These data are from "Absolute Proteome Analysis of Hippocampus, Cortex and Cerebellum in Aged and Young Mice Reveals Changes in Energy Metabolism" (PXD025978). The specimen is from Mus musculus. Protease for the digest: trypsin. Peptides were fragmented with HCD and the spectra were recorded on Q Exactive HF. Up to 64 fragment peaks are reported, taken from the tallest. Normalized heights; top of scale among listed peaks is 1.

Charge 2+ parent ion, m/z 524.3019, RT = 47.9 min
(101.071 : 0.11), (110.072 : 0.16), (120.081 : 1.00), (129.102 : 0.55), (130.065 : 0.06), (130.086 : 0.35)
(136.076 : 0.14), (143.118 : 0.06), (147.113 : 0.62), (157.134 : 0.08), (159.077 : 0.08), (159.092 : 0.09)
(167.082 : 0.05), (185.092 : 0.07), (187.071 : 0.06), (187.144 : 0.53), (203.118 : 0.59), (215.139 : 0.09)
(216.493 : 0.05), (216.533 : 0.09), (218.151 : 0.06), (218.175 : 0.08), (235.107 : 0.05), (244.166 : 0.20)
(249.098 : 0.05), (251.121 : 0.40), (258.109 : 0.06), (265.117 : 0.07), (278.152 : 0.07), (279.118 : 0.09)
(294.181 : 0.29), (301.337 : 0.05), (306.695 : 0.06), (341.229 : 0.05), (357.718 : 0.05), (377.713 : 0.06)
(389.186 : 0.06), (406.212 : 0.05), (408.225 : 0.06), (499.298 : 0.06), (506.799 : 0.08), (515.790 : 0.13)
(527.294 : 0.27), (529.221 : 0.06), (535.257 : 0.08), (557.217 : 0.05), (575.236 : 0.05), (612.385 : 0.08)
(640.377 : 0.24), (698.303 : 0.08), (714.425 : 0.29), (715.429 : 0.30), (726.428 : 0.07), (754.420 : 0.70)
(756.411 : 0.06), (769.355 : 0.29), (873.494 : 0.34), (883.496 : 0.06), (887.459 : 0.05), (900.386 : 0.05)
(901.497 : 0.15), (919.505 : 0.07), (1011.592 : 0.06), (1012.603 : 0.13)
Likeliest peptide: LARGEINFK [0.99]
Modified residues: none; Molecular formula: C47H78N14O13; Monoisotopic mass: 1046.5873 Da; Matched intensity: 49%; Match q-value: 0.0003; Specificity: one end was not made by the enzyme
Peak assignments:
(101.071 : 0.11) = ?, (110.072 : 0.16) = ?, (120.081 : 1.00) = imm F, (129.102 : 0.55) = y(1)-H2O, (130.065 : 0.06) = ?, (130.086 : 0.35) = y(1)-NH3
(136.076 : 0.14) = ?, (143.118 : 0.06) = ?, (147.113 : 0.62) = y(1), (157.134 : 0.08) = a(2), (159.077 : 0.08) = ?, (159.092 : 0.09) = ?
(167.082 : 0.05) = ?, (185.092 : 0.07) = ?, (187.071 : 0.06) = ?, (187.144 : 0.53) = ?, (203.118 : 0.59) = ?, (215.139 : 0.09) = ?
(216.493 : 0.05) = ?, (216.533 : 0.09) = ?, (218.151 : 0.06) = ?, (218.175 : 0.08) = ?, (235.107 : 0.05) = ?, (244.166 : 0.20) = ?
(249.098 : 0.05) = ?, (251.121 : 0.40) = ?, (258.109 : 0.06) = ?, (265.117 : 0.07) = ?, (278.152 : 0.07) = ?, (279.118 : 0.09) = ?
(294.181 : 0.29) = y(2), (301.337 : 0.05) = ?, (306.695 : 0.06) = ?, (341.229 : 0.05) = b(3), (357.718 : 0.05) = ?, (377.713 : 0.06) = b(7)++
(389.186 : 0.06) = ?, (406.212 : 0.05) = ?, (408.225 : 0.06) = y(3), (499.298 : 0.06) = a(5), (506.799 : 0.08) = ?, (515.790 : 0.13) = precursor-NH3++
(527.294 : 0.27) = b(5), (529.221 : 0.06) = ?, (535.257 : 0.08) = ?, (557.217 : 0.05) = ?, (575.236 : 0.05) = ?, (612.385 : 0.08) = a(6)
(640.377 : 0.24) = b(6), (698.303 : 0.08) = ?, (714.425 : 0.29) = ?, (715.429 : 0.30) = ?, (726.428 : 0.07) = a(7), (754.420 : 0.70) = b(7)
(756.411 : 0.06) = ?, (769.355 : 0.29) = ?, (873.494 : 0.34) = a(8), (883.496 : 0.06) = ?, (887.459 : 0.05) = ?, (900.386 : 0.05) = ?
(901.497 : 0.15) = b(8), (919.505 : 0.07) = ?, (1011.592 : 0.06) = ?, (1012.603 : 0.13) = ?